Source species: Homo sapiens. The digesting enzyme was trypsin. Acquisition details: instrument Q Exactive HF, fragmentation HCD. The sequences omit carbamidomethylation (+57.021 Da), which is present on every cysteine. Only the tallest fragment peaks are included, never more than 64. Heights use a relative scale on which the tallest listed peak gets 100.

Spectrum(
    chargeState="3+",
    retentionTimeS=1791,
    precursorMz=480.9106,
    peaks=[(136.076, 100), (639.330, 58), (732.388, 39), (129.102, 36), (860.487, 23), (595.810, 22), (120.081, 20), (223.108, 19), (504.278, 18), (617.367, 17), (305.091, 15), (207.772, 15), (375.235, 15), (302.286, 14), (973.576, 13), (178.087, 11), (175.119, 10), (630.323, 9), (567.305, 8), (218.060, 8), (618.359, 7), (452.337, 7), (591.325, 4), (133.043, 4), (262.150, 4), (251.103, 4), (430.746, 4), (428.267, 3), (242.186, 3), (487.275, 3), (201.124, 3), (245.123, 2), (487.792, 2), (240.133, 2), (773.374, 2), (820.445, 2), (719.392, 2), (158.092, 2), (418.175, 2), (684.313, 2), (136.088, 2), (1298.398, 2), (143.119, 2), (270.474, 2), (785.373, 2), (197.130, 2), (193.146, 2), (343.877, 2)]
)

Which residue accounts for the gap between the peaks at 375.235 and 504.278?
The peaks are 129.043 apart, matching glutamate (E) with residue mass 129.043.

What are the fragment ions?
133.04 [imm. C(cam)], 136.08 [imm. Y], 158.09 [y1-NH3], 175.12 [y1], 201.12 [internal IS], 218.06 [internal GC], 223.11 [a2], 242.19 [internal LK], 245.12 [y2-NH3], 251.10 [b2], 262.15 [y2], 305.09 [internal SGC], 375.24 [y3], 418.18 [internal SGCL], 430.75 [y7²⁺], 504.28 [y4], 567.31 [y9²⁺], 595.81 [y10²⁺], 617.37 [y5], 630.32 [y11-H2O²⁺], 639.33 [y11²⁺], 732.39 [y6], 860.49 [y7], 973.58 [y8]

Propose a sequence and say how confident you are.
YSGCLKDIEISR, 99%